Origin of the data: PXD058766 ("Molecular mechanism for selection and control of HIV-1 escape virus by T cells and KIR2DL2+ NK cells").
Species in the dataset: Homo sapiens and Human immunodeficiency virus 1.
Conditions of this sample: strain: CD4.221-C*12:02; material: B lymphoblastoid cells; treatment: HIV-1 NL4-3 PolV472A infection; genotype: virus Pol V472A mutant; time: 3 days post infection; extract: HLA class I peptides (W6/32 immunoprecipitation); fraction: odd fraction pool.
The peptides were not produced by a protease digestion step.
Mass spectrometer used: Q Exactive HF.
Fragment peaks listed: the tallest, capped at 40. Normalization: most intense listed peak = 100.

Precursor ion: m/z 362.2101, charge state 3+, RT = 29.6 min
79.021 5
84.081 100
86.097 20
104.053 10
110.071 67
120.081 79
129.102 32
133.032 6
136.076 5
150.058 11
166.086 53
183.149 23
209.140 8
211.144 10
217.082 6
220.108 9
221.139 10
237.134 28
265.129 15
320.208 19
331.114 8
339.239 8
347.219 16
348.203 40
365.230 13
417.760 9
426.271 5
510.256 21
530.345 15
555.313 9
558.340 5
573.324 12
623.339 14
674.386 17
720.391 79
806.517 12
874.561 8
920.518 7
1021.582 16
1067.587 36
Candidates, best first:
- KVHPIKSEF 0.99
Calculated mass: 1083.6077 Da
Explained intensity: 67%
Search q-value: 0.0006
Protein's organism: Homo sapiens
Matched peaks:
- 84.08: imm. K-17
- 86.10: imm. L/I
- 110.07: imm. H
- 120.08: imm. F
- 166.09: y1
- 209.14: internal VH-28
- 211.14: b2-17
- 217.08: internal SE
- 237.13: internal VH
- 339.24: internal PIK
- 347.22: b3-18
- 348.20: b3-17
- 365.23: b3
- 426.27: internal PIKS
- 510.26: y4
- 555.31: internal PIKSE
- 558.34: b5-17
- 623.34: y5
- 720.39: y6